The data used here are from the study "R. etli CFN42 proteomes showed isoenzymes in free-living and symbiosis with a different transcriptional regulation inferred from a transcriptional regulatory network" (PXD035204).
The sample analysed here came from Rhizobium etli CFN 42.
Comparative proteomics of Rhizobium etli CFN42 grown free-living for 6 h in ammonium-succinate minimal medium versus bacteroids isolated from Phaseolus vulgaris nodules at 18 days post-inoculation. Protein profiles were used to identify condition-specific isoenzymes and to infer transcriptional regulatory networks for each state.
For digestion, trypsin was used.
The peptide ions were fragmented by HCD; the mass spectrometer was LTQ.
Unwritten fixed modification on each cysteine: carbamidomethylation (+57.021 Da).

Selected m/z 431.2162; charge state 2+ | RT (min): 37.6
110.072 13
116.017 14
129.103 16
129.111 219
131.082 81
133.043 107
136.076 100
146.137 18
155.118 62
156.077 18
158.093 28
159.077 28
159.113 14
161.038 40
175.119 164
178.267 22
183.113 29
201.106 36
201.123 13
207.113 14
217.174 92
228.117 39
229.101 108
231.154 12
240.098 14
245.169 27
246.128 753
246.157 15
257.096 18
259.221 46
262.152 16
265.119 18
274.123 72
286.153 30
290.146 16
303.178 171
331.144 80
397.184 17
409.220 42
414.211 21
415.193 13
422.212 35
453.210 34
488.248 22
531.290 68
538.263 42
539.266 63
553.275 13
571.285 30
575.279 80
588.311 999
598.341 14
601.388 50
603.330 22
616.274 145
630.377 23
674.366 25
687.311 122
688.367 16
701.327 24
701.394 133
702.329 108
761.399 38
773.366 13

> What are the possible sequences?
CLGVEQR
P(correct): 0.99

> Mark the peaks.
  175.119 y1
  303.178 y2
  531.290 y4
  588.311 y5
  701.394 y6
  274.123 b2
  331.144 b3
  687.311 b6
  158.093 y1-NH3
  286.153 y2-NH3
  414.211 y3-H2O
  415.193 y3-NH3
  571.285 y5-NH3
  133.043 a1
  246.128 a2
  422.212 parent-H2O++